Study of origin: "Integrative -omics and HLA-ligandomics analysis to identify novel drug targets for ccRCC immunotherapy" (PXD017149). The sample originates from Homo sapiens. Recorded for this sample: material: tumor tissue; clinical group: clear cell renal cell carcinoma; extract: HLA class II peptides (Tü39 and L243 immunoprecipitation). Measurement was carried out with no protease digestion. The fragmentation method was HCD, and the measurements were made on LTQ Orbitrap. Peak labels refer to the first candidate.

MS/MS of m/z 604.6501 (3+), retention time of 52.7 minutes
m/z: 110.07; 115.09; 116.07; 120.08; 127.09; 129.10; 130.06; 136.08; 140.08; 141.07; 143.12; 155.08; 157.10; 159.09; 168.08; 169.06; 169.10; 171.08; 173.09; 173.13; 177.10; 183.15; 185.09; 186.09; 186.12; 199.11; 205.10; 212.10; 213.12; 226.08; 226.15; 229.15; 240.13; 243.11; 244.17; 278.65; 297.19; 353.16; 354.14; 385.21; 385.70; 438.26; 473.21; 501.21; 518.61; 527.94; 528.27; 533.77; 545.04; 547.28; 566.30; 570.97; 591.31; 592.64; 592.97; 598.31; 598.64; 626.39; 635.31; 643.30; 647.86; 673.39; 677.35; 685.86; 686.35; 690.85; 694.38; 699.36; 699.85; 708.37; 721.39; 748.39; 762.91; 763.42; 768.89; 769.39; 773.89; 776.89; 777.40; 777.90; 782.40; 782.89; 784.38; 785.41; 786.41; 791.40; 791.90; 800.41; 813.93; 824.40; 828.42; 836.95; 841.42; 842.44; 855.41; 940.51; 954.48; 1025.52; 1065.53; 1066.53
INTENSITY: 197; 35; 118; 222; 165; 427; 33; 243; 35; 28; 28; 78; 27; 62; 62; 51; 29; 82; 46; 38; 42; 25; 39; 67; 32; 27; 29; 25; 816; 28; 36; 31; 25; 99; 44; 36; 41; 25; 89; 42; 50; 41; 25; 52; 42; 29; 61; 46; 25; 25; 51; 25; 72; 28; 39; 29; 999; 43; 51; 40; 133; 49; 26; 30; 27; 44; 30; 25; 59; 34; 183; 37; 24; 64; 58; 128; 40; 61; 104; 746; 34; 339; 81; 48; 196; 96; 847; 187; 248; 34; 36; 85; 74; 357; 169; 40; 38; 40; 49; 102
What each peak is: 116.07 [y1+] | 213.12 [y2+] | 784.38 [y7+] | 855.41 [y8+] | 954.48 [y9+] | 1025.52 [y10+] | 591.31 [y11++] | 647.86 [y12++] | 721.39 [y13++] | 785.41 [y14++] | 813.93 [y15++] | 842.44 [y16++] | 186.09 [b2+] | 243.11 [b3+] | 708.37 [b13++] | 800.41 [b15++] | 168.08 [b2-H2O+] | 169.06 [b2-NH3+] | 226.08 [b3-NH3+] | 353.16 [b4-H2O+] | 354.14 [b4-NH3+] | 501.21 [b5-NH3+] | 385.21 [b7-H2O++] | 385.70 [b7-NH3++] | 841.42 [b8-NH3+] | 940.51 [b9-NH3+] | 699.36 [b13-H2O++] | 699.85 [b13-NH3++] | 791.40 [b15-H2O++] | 791.90 [b15-NH3++] | 598.64 [prec-H2O+++] | 157.10 [int PS-CO] | 185.09 [int PS] | 120.08 [imm(F)]
Match: QGGQFLRAVAQRCPSPP, near certain
Theoretical neutral mass: 1810.9261 Da; Share of listed intensity explained: 53%; Protein's organism: Homo sapiens; Observed mass: 1810.928 Da